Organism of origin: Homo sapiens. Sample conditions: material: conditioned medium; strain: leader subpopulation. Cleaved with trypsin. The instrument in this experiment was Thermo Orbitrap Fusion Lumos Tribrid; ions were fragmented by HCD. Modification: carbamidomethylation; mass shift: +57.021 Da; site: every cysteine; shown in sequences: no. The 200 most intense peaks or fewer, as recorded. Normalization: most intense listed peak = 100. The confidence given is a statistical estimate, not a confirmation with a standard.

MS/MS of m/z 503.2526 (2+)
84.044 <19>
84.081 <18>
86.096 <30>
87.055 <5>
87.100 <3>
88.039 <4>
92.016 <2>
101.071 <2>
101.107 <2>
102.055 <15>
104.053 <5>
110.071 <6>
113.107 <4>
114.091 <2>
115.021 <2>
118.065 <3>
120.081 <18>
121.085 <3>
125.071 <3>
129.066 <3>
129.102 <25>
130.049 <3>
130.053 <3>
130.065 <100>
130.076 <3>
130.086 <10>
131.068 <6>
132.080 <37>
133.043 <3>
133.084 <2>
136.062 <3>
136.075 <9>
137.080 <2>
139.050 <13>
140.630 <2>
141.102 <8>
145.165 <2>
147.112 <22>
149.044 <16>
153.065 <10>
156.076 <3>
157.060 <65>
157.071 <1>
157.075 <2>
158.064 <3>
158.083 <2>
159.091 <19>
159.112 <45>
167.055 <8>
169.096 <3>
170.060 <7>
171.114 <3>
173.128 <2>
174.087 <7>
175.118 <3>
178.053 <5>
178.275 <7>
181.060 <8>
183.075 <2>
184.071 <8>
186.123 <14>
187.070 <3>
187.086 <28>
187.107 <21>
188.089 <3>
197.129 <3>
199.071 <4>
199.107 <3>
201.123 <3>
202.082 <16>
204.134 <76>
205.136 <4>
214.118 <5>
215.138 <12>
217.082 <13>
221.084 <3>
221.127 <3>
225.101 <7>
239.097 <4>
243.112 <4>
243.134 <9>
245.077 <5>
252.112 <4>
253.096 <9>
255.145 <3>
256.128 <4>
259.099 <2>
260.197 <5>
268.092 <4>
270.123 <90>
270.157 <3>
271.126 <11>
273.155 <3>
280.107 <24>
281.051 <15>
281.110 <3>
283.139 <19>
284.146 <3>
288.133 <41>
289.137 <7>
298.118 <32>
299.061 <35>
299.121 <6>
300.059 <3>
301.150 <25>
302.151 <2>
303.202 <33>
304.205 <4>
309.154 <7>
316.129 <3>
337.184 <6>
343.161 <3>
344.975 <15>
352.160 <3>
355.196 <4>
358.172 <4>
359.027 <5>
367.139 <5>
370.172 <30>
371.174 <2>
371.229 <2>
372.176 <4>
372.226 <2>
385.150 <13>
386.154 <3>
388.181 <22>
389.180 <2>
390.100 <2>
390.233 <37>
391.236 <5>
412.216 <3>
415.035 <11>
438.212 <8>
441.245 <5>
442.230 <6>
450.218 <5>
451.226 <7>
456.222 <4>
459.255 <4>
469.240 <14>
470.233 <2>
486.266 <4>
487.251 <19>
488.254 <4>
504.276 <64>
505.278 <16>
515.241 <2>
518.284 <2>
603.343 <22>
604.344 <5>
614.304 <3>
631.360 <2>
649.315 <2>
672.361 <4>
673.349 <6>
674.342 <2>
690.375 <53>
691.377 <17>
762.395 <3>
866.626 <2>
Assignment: EWSVNSVGK (0.99)
Mods: none; Chemical formula: C44H68N12O15; Theoretical neutral mass: 1004.4927 Da; Intensity explained: 37%; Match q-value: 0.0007; From protein: Serotransferrin (TF, P02787); Location: 376-384; Cleavage: one end was not made by the enzyme
Fragment matches: 147.112 [y1]; 204.134 [y2]; 303.202 [y3]; 390.233 [y4]; 603.343 [y6]; 690.375 [y7]; 316.129 [b2]; 129.102 [y1-H2O]; 130.086 [y1-NH3]; 186.123 [y2-H2O]; 187.107 [y2-NH3]; 372.226 [y4-H2O]; 486.266 [y5-H2O]; 487.251 [y5-NH3]; 672.361 [y7-H2O]; 673.349 [y7-NH3]; 298.118 [b2-H2O]; 385.150 [b3-H2O]; 102.055 [a1]; 288.133 [a2]; 283.139 [internal-SVN-H2O]; 301.150 [internal-SVN]; 358.172 [internal-NSVG]; 388.181 [internal-SVNS]; 84.044 [immonium E-H2O]; 84.081 [immonium K-NH3]; 87.055 [immonium N]; 101.107 [immonium K]; 159.091 [immonium W]; 205.136 [y2 13C]; 289.137 [a2 13C]; 299.121 [b2-H2O 13C]; 302.151 [internal-SVN 13C]; 304.205 [y3 13C]; 386.154 [b3-H2O 13C]; 391.236 [y4 13C]; 488.254 [y5-NH3 13C]; 604.344 [y6 13C]; 691.377 [y7 13C]